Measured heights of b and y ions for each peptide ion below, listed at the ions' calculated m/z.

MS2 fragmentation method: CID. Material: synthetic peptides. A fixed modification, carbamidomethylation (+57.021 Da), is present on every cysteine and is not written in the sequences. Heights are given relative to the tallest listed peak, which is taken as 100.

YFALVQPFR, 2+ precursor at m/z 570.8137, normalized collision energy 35
pic 175.119 intensité 2 "y1"
pic 274.153 intensité 1 "y4++"
pic 311.139 intensité 40 "b2"
pic 322.187 intensité 1 "y2"
pic 323.687 intensité 1 "y5++"
pic 380.229 intensité 1 "y6++"
pic 382.176 intensité 39 "b3"
pic 415.748 intensité 4 "y7++"
pic 419.240 intensité 53 "y3"
pic 489.282 intensité 4 "y8++"
pic 495.260 intensité 37 "b4"
pic 547.299 intensité 86 "y4"
pic 594.329 intensité 44 "b5"
pic 646.367 intensité 82 "y5"
pic 722.387 intensité 34 "b6"
pic 759.451 intensité 37 "y6"
pic 819.440 intensité 1 "b7"
pic 830.488 intensité 100 "y7"
pic 966.508 intensité 5 "b8"
pic 977.557 intensité 2 "y8"

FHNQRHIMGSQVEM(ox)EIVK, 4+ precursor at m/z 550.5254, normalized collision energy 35
pic 180.136 intensité 1 "y3++"
pic 200.092 intensité 1 "b3++"
pic 228.451 intensité 1 "b5+++"
pic 246.181 intensité 4 "y2"
pic 264.122 intensité 1 "b4++"
pic 274.137 intensité 1 "b6+++"
pic 285.135 intensité 1 "b2"
pic 311.832 intensité 1 "b7+++"
pic 318.175 intensité 3 "y5++"
pic 342.172 intensité 1 "b5++"
pic 355.512 intensité 1 "b8+++"
pic 359.265 intensité 1 "y3"
pic 374.519 intensité 1 "b9+++"
pic 382.697 intensité 7 "y6++"
pic 399.178 intensité 1 "b3"
pic 403.530 intensité 3 "b10+++"
pic 410.702 intensité 1 "b6++"
pic 432.231 intensité 17 "y7++"
pic 446.216 intensité 18 "b11+++"
pic 467.244 intensité 1 "b7++"
pic 479.239 intensité 15 "b12+++"
pic 488.308 intensité 8 "y4"
pic 496.260 intensité 1 "y8++"
pic 506.255 intensité 2 "y13+++"
pic 522.253 intensité 18 "b13+++"
pic 527.236 intensité 2 "b4"
pic 539.776 intensité 2 "y9++"
pic 558.289 intensité 1 "y14+++"
pic 561.275 intensité 1 "b9++"
pic 568.287 intensité 1 "y10++"
pic 571.265 intensité 3 "b14+++"
pic 604.791 intensité 6 "b10++"
pic 614.279 intensité 7 "b15+++"
pic 633.807 intensité 1 "y11++"
pic 635.343 intensité 19 "y5"
pic 638.989 intensité 1 "y16+++"
pic 651.973 intensité 11 "b16+++"
pic 668.820 intensité 100 "b11++"
pic 683.337 intensité 1 "b5"
pic 684.675 intensité 1 "y17+++"
pic 684.996 intensité 22 "b17+++"
pic 690.349 intensité 2 "y12++"
pic 718.354 intensité 23 "b12++"
pic 758.879 intensité 1 "y13++"
pic 764.386 intensité 38 "y6"
pic 782.875 intensité 5 "b13++"
pic 820.396 intensité 1 "b6"
pic 856.393 intensité 1 "b14++"
pic 863.454 intensité 9 "y7"
pic 900.958 intensité 1 "y15++"
pic 920.914 intensité 6 "b15++"
pic 957.980 intensité 1 "y16++"
pic 1078.545 intensité 1 "y9"

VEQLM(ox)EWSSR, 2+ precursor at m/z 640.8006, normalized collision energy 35
pic 229.118 intensité 17 "b2"
pic 262.151 intensité 21 "y2"
pic 349.183 intensité 96 "y3"
pic 357.177 intensité 38 "b3"
pic 406.174 intensité 2 "y6++"
pic 462.716 intensité 3 "y7++"
pic 470.261 intensité 19 "b4"
pic 526.745 intensité 100 "y8++"
pic 535.262 intensité 57 "y4"
pic 591.266 intensité 15 "y9++"
pic 617.296 intensité 29 "b5"
pic 664.305 intensité 66 "y5"
pic 746.339 intensité 24 "b6"
pic 811.340 intensité 82 "y6"
pic 924.424 intensité 72 "y7"
pic 932.418 intensité 53 "b7"
pic 1019.450 intensité 17 "b8"
pic 1052.483 intensité 56 "y8"
pic 1106.482 intensité 5 "b9"
pic 1181.526 intensité 1 "y9"

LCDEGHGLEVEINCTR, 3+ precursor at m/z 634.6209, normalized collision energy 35
pic 274.122 intensité 9 "b2"
pic 275.624 intensité 2 "y4++"
pic 276.167 intensité 6 "y2"
pic 332.166 intensité 5 "y5++"
pic 385.150 intensité 3 "b7++"
pic 389.149 intensité 3 "b3"
pic 396.687 intensité 3 "y6++"
pic 436.197 intensité 13 "y3"
pic 441.692 intensité 8 "b8++"
pic 446.221 intensité 6 "y7++"
pic 506.214 intensité 25 "b9++"
pic 510.743 intensité 5 "y8++"
pic 518.192 intensité 4 "b4"
pic 550.240 intensité 56 "y4"
pic 555.748 intensité 36 "b10++"
pic 567.285 intensité 16 "y9++"
pic 575.213 intensité 1 "b5"
pic 595.795 intensité 12 "y10++"
pic 620.269 intensité 67 "b11++"
pic 663.324 intensité 63 "y5"
pic 664.325 intensité 11 "y11++"
pic 676.811 intensité 31 "b12++"
pic 692.836 intensité 8 "y12++"
pic 712.272 intensité 6 "b6"
pic 733.833 intensité 9 "b13++"
pic 757.357 intensité 14 "y13++"
pic 769.293 intensité 4 "b7"
pic 792.367 intensité 61 "y6"
pic 813.848 intensité 7 "b14++"
pic 814.870 intensité 100 "y14++"
pic 864.372 intensité 5 "b15++"
pic 882.377 intensité 9 "b8"
pic 891.435 intensité 16 "y7"
pic 894.886 intensité 15 "y15++"
pic 1011.420 intensité 15 "b9"
pic 1020.478 intensité 6 "y8"
pic 1110.488 intensité 9 "b10"
pic 1133.562 intensité 1 "y9"
pic 1190.583 intensité 1 "y10"
pic 1239.531 intensité 10 "b11"
pic 1352.615 intensité 1 "b12"

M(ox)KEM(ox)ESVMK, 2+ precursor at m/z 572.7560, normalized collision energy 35
pic 276.138 intensité 45 "b2"
pic 278.153 intensité 18 "y2"
pic 297.152 intensité 14 "y5++"
pic 341.133 intensité 9 "b5++"
pic 377.222 intensité 6 "y3"
pic 405.180 intensité 43 "b3"
pic 434.183 intensité 18 "b7++"
pic 435.191 intensité 4 "y7++"
pic 464.254 intensité 61 "y4"
pic 499.238 intensité 38 "y8++"
pic 552.216 intensité 70 "b4"
pic 681.258 intensité 16 "b5"
pic 740.332 intensité 64 "y6"
pic 768.290 intensité 7 "b6"
pic 867.359 intensité 30 "b7"
pic 869.374 intensité 100 "y7"
pic 997.469 intensité 26 "y8"
pic 998.399 intensité 63 "b8"

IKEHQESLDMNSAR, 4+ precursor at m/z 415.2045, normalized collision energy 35
pic 121.597 intensité 1 "b2++"
pic 167.098 intensité 1 "y3++"
pic 170.101 intensité 1 "b4+++"
pic 175.119 intensité 2 "y1"
pic 186.118 intensité 1 "b3++"
pic 224.119 intensité 3 "y4++"
pic 242.186 intensité 1 "b2"
pic 246.156 intensité 7 "y2"
pic 254.648 intensité 1 "b4++"
pic 289.639 intensité 3 "y5++"
pic 318.677 intensité 1 "b5++"
pic 322.507 intensité 1 "b8+++"
pic 333.188 intensité 15 "y3"
pic 347.153 intensité 1 "y6++"
pic 360.849 intensité 9 "b9+++"
pic 371.229 intensité 1 "b3"
pic 383.198 intensité 2 "b6++"
pic 403.695 intensité 3 "y7++"
pic 404.529 intensité 3 "b10+++"
pic 426.714 intensité 2 "b7++"
pic 442.543 intensité 19 "b11+++"
pic 447.211 intensité 10 "y8++"
pic 447.231 intensité 10 "y4"
pic 471.554 intensité 10 "b12+++"
pic 483.256 intensité 4 "b8++"
pic 495.233 intensité 1 "b13+++"
pic 508.288 intensité 2 "b4"
pic 515.576 intensité 8 "y13+++"
pic 540.770 intensité 100 "b9++"
pic 578.271 intensité 1 "y5"
pic 606.290 intensité 25 "b10++"
pic 636.346 intensité 1 "b5"
pic 644.291 intensité 1 "y11++"
pic 663.311 intensité 6 "b11++"
pic 693.298 intensité 1 "y6"
pic 706.827 intensité 1 "b12++"
pic 765.389 intensité 1 "b6"
pic 806.383 intensité 1 "y7"
pic 852.421 intensité 1 "b7"
pic 965.505 intensité 1 "b8"
pic 1080.532 intensité 1 "b9"

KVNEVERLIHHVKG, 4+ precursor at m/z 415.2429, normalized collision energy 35
pic 193.112 intensité 1 "y5+++"
pic 204.134 intensité 4 "y2"
pic 220.634 intensité 68 "y4++"
pic 228.171 intensité 2 "b2"
pic 268.501 intensité 1 "y7+++"
pic 289.164 intensité 5 "y5++"
pic 303.203 intensité 10 "y3"
pic 320.535 intensité 6 "y8+++"
pic 323.522 intensité 1 "b8+++"
pic 342.214 intensité 1 "b3"
pic 345.706 intensité 1 "y6++"
pic 350.187 intensité 2 "b6++"
pic 361.217 intensité 1 "b9+++"
pic 363.549 intensité 1 "y9+++"
pic 396.572 intensité 61 "y10+++"
pic 402.248 intensité 4 "y7++"
pic 406.903 intensité 63 "b10+++"
pic 428.238 intensité 2 "b7++"
pic 439.586 intensité 1 "y11+++"
pic 440.262 intensité 14 "y4"
pic 452.590 intensité 8 "b11+++"
pic 471.256 intensité 5 "b4"
pic 477.600 intensité 51 "y12+++"
pic 480.299 intensité 8 "y8++"
pic 484.780 intensité 3 "b8++"
pic 485.612 intensité 11 "b12+++"
pic 510.623 intensité 100 "y13+++"
pic 528.311 intensité 7 "b13+++"
pic 541.322 intensité 11 "b9++"
pic 544.820 intensité 11 "y9++"
pic 570.325 intensité 1 "b5"
pic 577.320 intensité 5 "y5"
pic 594.354 intensité 14 "y10++"
pic 609.851 intensité 36 "b10++"
pic 658.875 intensité 15 "y11++"
pic 678.381 intensité 4 "b11++"
pic 699.367 intensité 1 "b6"
pic 715.897 intensité 13 "y12++"
pic 727.915 intensité 2 "b12++"
pic 765.431 intensité 1 "y13++"
pic 791.962 intensité 1 "b13++"
pic 803.489 intensité 1 "y7"
pic 855.468 intensité 1 "b7"
pic 959.590 intensité 1 "y8"
pic 968.552 intensité 1 "b8"
pic 1081.636 intensité 1 "b9"

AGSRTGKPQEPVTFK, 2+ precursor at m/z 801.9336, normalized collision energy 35
pic 294.181 intensité 6 "y2"
pic 329.685 intensité 1 "b7++"
pic 372.199 intensité 5 "b4"
pic 378.212 intensité 1 "b8++"
pic 395.229 intensité 18 "y3"
pic 442.241 intensité 1 "b9++"
pic 473.247 intensité 3 "b5"
pic 473.256 intensité 3 "y8++"
pic 494.297 intensité 4 "y4"
pic 506.762 intensité 4 "b10++"
pic 530.268 intensité 7 "b6"
pic 537.303 intensité 2 "y9++"
pic 555.289 intensité 3 "b11++"
pic 591.350 intensité 69 "y5"
pic 604.823 intensité 12 "b12++"
pic 616.338 intensité 3 "y11++"
pic 655.347 intensité 20 "b13++"
pic 658.363 intensité 70 "b7"
pic 694.388 intensité 9 "y12++"
pic 720.393 intensité 29 "y6"
pic 728.881 intensité 45 "b14++"
pic 737.904 intensité 86 "y13++"
pic 755.416 intensité 6 "b8"
pic 766.415 intensité 11 "y14++"
pic 848.451 intensité 3 "y7"
pic 883.474 intensité 20 "b9"
pic 945.504 intensité 60 "y8"
pic 1012.517 intensité 100 "b10"
pic 1073.599 intensité 4 "y9"
pic 1109.570 intensité 3 "b11"
pic 1130.620 intensité 5 "y10"
pic 1208.638 intensité 32 "b12"
pic 1231.668 intensité 9 "y11"
pic 1309.686 intensité 5 "b13"
pic 1387.769 intensité 1 "y12"
pic 1456.754 intensité 3 "b14"
pic 1474.801 intensité 2 "y13"

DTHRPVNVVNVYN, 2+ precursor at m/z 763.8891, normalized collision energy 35
pic 217.082 intensité 1 "b2"
pic 296.124 intensité 7 "y2"
pic 353.685 intensité 1 "b6++"
pic 354.141 intensité 1 "b3"
pic 395.193 intensité 2 "y3"
pic 410.707 intensité 2 "b7++"
pic 460.241 intensité 5 "b8++"
pic 509.235 intensité 8 "y4"
pic 509.775 intensité 8 "b9++"
pic 510.242 intensité 11 "b4"
pic 566.797 intensité 57 "b10++"
pic 587.322 intensité 1 "y10++"
pic 608.304 intensité 4 "y5"
pic 616.331 intensité 100 "b11++"
pic 655.852 intensité 5 "y11++"
pic 697.862 intensité 43 "b12++"
pic 706.363 intensité 16 "b6"
pic 706.376 intensité 16 "y12++"
pic 707.372 intensité 3 "y6"
pic 820.406 intensité 4 "b7"
pic 821.415 intensité 2 "y7"
pic 919.474 intensité 10 "b8"
pic 920.484 intensité 2 "y8"
pic 1017.536 intensité 4 "y9"
pic 1018.543 intensité 24 "b9"
pic 1132.586 intensité 8 "b10"
pic 1173.637 intensité 2 "y10"
pic 1231.654 intensité 16 "b11"
pic 1310.696 intensité 1 "y11"
pic 1394.718 intensité 1 "b12"

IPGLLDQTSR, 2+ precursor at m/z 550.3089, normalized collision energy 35
pic 175.119 intensité 1 "y1"
pic 211.144 intensité 1 "b2"
pic 262.151 intensité 1 "y2"
pic 268.166 intensité 5 "b3"
pic 303.646 intensité 1 "y5++"
pic 360.188 intensité 1 "y6++"
pic 363.199 intensité 1 "y3"
pic 381.250 intensité 5 "b4"
pic 416.730 intensité 1 "y7++"
pic 445.241 intensité 1 "y8++"
pic 491.257 intensité 7 "y4"
pic 493.767 intensité 100 "y9++"
pic 494.334 intensité 100 "b5"
pic 606.284 intensité 10 "y5"
pic 609.361 intensité 2 "b6"
pic 719.368 intensité 15 "y6"
pic 737.419 intensité 1 "b7"
pic 832.452 intensité 2 "y7"
pic 838.467 intensité 1 "b8"
pic 889.474 intensité 13 "y8"
pic 925.499 intensité 1 "b9"
pic 986.527 intensité 4 "y9"

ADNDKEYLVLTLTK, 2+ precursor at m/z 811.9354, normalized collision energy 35
pic 248.160 intensité 8 "y2"
pic 301.114 intensité 2 "b3"
pic 361.245 intensité 11 "y3"
pic 394.268 intensité 1 "y7++"
pic 416.141 intensité 14 "b4"
pic 462.292 intensité 25 "y4"
pic 475.217 intensité 3 "b8++"
pic 475.800 intensité 3 "y8++"
pic 524.751 intensité 3 "b9++"
pic 540.321 intensité 1 "y9++"
pic 544.236 intensité 7 "b5"
pic 575.376 intensité 44 "y5"
pic 581.293 intensité 2 "b10++"
pic 604.368 intensité 23 "y10++"
pic 631.817 intensité 6 "b11++"
pic 661.882 intensité 5 "y11++"
pic 673.279 intensité 25 "b6"
pic 674.445 intensité 42 "y6"
pic 688.359 intensité 1 "b12++"
pic 718.903 intensité 100 "y12++"
pic 738.883 intensité 7 "b13++"
pic 776.417 intensité 9 "y13++"
pic 787.529 intensité 29 "y7"
pic 836.342 intensité 12 "b7"
pic 949.426 intensité 25 "b8"
pic 950.592 intensité 78 "y8"
pic 1048.495 intensité 38 "b9"
pic 1079.635 intensité 78 "y9"
pic 1161.579 intensité 26 "b10"
pic 1207.730 intensité 22 "y10"
pic 1262.626 intensité 13 "b11"
pic 1322.757 intensité 5 "y11"
pic 1375.710 intensité 11 "b12"
pic 1436.800 intensité 1 "y12"
pic 1476.758 intensité 6 "b13"
pic 1551.826 intensité 1 "y13"

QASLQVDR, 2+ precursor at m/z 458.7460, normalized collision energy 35
pic 175.119 intensité 17 "y1"
pic 200.103 intensité 7 "b2"
pic 259.140 intensité 2 "y4++"
pic 287.135 intensité 2 "b3"
pic 290.146 intensité 29 "y2"
pic 315.682 intensité 3 "y5++"
pic 359.198 intensité 15 "y6++"
pic 389.214 intensité 48 "y3"
pic 394.717 intensité 3 "y7++"
pic 400.219 intensité 15 "b4"
pic 517.273 intensité 100 "y4"
pic 528.278 intensité 4 "b5"
pic 627.346 intensité 2 "b6"
pic 630.357 intensité 8 "y5"
pic 717.389 intensité 18 "y6"
pic 742.373 intensité 5 "b7"
pic 788.426 intensité 5 "y7"

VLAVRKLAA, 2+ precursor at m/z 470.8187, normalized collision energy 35
pic 161.092 intensité 4 "y2"
pic 213.160 intensité 35 "b2"
pic 270.187 intensité 1 "b5++"
pic 274.176 intensité 2 "y3"
pic 284.197 intensité 11 "b3"
pic 329.224 intensité 4 "y6++"
pic 334.234 intensité 1 "b6++"
pic 364.742 intensité 69 "y7++"
pic 383.265 intensité 2 "b4"
pic 390.776 intensité 42 "b7++"
pic 402.271 intensité 5 "y4"
pic 421.285 intensité 58 "y8++"
pic 426.295 intensité 32 "b8++"
pic 539.366 intensité 4 "b5"
pic 558.372 intensité 14 "y5"
pic 657.441 intensité 20 "y6"
pic 667.461 intensité 16 "b6"
pic 728.478 intensité 100 "y7"
pic 780.545 intensité 14 "b7"
pic 841.562 intensité 5 "y8"
pic 851.583 intensité 1 "b8"

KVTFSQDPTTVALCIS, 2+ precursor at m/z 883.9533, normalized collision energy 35
pic 329.218 intensité 2 "b3"
pic 379.165 intensité 15 "y3"
pic 452.232 intensité 2 "b8++"
pic 476.287 intensité 4 "b4"
pic 492.249 intensité 5 "y4"
pic 553.280 intensité 1 "b10++"
pic 563.286 intensité 17 "y5"
pic 563.319 intensité 17 "b5"
pic 602.814 intensité 1 "b11++"
pic 638.333 intensité 8 "b12++"
pic 662.354 intensité 6 "y6"
pic 691.377 intensité 12 "b6"
pic 694.875 intensité 11 "b13++"
pic 763.402 intensité 10 "y7"
pic 774.890 intensité 54 "b14++"
pic 806.404 intensité 29 "b7"
pic 831.432 intensité 100 "b15++"
pic 864.450 intensité 10 "y8"
pic 903.457 intensité 2 "b8"
pic 961.502 intensité 21 "y9"
pic 1004.505 intensité 9 "b9"
pic 1076.529 intensité 8 "y10"
pic 1105.552 intensité 14 "b10"
pic 1204.588 intensité 73 "y11"
pic 1204.621 intensité 73 "b11"
pic 1275.658 intensité 28 "b12"
pic 1291.620 intensité 8 "y12"
pic 1388.742 intensité 43 "b13"
pic 1438.688 intensité 4 "y13"
pic 1539.736 intensité 3 "y14"
pic 1548.773 intensité 4 "b14"
pic 1661.857 intensité 1 "b15"